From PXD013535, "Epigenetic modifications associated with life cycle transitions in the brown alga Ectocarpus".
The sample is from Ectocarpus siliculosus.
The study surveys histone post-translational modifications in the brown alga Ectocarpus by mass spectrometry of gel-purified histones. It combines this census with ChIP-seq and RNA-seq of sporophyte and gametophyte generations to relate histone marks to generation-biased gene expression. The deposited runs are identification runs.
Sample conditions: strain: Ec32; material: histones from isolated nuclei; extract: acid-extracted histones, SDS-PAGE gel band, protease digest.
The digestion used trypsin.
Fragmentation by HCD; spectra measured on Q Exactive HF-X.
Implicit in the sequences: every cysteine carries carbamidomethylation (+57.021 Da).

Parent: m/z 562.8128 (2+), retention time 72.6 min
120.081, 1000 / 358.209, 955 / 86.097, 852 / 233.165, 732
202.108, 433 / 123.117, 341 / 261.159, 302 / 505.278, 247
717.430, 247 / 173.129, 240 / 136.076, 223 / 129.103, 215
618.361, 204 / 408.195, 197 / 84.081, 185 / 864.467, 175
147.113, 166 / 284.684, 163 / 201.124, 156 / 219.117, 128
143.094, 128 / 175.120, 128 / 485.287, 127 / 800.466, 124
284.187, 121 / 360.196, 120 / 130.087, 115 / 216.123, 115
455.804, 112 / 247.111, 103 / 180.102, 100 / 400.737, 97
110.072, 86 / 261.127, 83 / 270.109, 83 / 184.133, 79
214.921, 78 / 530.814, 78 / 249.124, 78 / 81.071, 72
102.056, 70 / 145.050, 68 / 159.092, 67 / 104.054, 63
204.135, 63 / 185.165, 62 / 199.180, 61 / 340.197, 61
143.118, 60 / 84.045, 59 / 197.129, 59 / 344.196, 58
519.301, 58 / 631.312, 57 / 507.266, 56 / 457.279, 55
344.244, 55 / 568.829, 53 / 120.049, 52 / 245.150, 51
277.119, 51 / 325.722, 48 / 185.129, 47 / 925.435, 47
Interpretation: FLM(+15.99)VLFPGGK
Reliability: 99%
Precursor error: +0.9 ppm; Taxon: Ectocarpus siliculosus; Observed mass: 1123.611 Da; Order taken from the database: F1-L2
Annotated peaks:
ion	m/z
Imm-K-NH3	84.081
Imm-L/I	86.097
Imm-M	104.054
Imm-F	120.081
y1-H2O+	129.103
y1-NH3+	130.087
y1+	147.113
y2+	204.135
int M(+15.99)V-CO	219.117
a2+	233.165
int M(+15.99)V	247.111
int LM(+15.99)	261.127
b2+	261.159
y4-H2O+	340.197
b3-CH4SO+	344.196
y4+	358.209
int LM(+15.99)V	360.196
b3+	408.195
int VLFP	457.279
y5+	505.278
b4+	507.266
p-CH4SO++	530.814
y6+	618.361
y7+	717.430
y8-CH4SO+	800.466
b7+	864.467